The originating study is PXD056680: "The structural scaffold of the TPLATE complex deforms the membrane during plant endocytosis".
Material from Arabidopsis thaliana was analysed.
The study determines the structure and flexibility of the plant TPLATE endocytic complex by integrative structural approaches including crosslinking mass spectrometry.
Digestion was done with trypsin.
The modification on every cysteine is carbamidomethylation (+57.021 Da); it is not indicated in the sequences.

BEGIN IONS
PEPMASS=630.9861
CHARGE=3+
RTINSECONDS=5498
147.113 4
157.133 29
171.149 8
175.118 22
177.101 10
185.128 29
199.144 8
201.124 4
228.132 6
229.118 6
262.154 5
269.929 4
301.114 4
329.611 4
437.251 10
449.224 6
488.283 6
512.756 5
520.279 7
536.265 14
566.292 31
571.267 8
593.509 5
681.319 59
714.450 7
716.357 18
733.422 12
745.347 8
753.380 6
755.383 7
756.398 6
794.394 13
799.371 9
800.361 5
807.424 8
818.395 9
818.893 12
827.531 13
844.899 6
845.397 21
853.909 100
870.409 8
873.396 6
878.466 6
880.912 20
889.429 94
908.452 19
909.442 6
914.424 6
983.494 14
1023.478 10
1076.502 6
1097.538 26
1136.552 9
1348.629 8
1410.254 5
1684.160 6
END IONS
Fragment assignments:
- a2, 157.133
- y1, 175.118
- b2, 185.128
- int(DI-28), 201.124
- int(NI), 228.132
- int(DI), 229.118
- y3, 437.251
- y4, 566.292
- y5, 681.319
- b7, 755.383
- y6, 794.394
- y13^2, 818.395
- y13^2+i, 818.893
- y14-18^2, 844.899
- y14-17^2, 845.397
- y14^2, 853.909
- y15-17^2, 880.912
- y15^2, 889.429
- y7, 908.452
- b9, 983.494
- y8, 1023.478
- b10, 1097.538
- y9, 1136.552
- y11, 1348.629
Ranked matches:
* IAAMRPDIDNIDEYVR | 99%
Mods: none; Elemental formula: C81H131N23O27S; Error: +3.1 ppm; Measured neutral mass: 1889.936 Da; Residues whose order the peaks leave open: M4-R5, P6-D7, Y14-V15